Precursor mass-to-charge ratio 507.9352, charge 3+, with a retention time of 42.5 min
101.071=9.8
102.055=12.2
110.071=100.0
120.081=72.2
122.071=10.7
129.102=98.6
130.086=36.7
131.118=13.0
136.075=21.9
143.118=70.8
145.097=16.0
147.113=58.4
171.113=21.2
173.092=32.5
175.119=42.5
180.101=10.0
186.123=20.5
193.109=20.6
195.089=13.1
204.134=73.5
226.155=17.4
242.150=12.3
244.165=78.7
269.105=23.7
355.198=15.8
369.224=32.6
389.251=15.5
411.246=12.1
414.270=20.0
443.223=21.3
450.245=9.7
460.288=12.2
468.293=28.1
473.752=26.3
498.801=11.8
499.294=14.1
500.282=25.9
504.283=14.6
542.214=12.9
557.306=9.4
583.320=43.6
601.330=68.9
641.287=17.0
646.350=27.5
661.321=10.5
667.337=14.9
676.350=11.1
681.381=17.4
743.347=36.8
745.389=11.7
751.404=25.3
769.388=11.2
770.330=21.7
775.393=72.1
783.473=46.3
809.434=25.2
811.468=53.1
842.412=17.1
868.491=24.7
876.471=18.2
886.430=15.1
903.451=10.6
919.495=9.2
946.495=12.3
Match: AVEYLHQNGVVHR (confidence 0.99)
Monoisotopic mass: 1520.7848 Da; Mass error: -0.7 ppm; Backbone bonds with an ion: 6 of 12; Protein match: Ribosomal protein S6 kinase (DPMN_046043, A0A9D4I1X2); Position in protein: 520-532
Peak annotations:
* 101.071 = immonium Q
* 102.055 = immonium E
* 110.071 = immonium H
* 136.075 = immonium Y
* 143.118 = a2
* 171.113 = b2
* 175.119 = y1
* 411.246 = y3
* 473.752 = y8^2+
* 667.337 = y11-H2O^2+
* 676.350 = y11^2+
* 681.381 = y6
* 809.434 = y7
* 946.495 = y8
Probable co-eluting peptide: IQEGEATLR/2 at m/z 508.77, with b2 242.150, y3 389.251, y4 460.288, y6 646.350, y7 775.393, y8 903.451

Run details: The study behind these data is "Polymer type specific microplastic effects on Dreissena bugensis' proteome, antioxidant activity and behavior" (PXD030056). The sample originates from Dreissena rostriformis bugensis. The sample was digested using trypsin. Source instrument: Q Exactive HF-X.